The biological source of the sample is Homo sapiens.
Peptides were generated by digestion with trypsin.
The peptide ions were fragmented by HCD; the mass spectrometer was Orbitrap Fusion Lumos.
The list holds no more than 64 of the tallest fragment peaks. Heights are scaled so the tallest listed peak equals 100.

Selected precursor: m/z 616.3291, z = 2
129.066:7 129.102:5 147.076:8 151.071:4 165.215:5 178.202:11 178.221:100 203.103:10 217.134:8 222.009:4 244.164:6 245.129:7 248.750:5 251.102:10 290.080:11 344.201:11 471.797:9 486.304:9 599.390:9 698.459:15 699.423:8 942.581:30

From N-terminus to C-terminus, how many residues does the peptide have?
The peptide is 9 residues long.

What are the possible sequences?
EC[+57.0215]PFVIK[+114.0429]PK 98%

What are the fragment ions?
ion	m/z
y1-H2O	129.102
y2	244.164
b2	290.080
internal-PFV	344.201
y7++	471.797
y3	486.304
y4	599.390
y5	698.459
internal-PFVIK[+114.0429]	699.423
y7	942.581